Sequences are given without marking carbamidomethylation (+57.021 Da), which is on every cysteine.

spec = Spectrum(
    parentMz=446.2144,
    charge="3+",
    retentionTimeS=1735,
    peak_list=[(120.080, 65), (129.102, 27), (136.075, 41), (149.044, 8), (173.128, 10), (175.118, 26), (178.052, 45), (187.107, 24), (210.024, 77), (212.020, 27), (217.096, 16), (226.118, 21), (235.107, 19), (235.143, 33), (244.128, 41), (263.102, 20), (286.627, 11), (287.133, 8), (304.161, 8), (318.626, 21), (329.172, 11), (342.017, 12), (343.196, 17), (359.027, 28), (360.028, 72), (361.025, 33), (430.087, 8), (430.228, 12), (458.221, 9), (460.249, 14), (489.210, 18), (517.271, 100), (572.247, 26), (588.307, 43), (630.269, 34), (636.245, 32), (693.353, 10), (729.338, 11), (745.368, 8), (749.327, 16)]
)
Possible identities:
  KACEM[Oxidation]IAGGVER [confident]
PTMs: oxidation on M5
Theoretical neutral mass: 1335.6275 Da
Precursor error: -4.6 ppm
Backbone bonds with an ion: 7 of 11
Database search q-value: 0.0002
Protein match: H(2)/formate:CoB-CoM heterodisulfide,ferredoxin reductase subunit A (hdrA, Q6LWL2)
Order not shown by the fragments: K1-E4, G9-V10
Peak labels: y1 175.118; y2-NH3 287.133; y2 304.161; b5(2+) 318.626; y4 460.249; b4 489.210; y5 517.271; b5-CH4SO 572.247; y6 588.307; b5 636.245; b6 749.327

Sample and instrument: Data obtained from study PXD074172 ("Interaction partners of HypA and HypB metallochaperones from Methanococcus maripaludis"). Sample: Methanococcus maripaludis. The sample: material: Strep-Tactin affinity-purified protein complexes. Proteins were proteolysed with trypsin. MS/MS acquired on Orbitrap Fusion Lumos.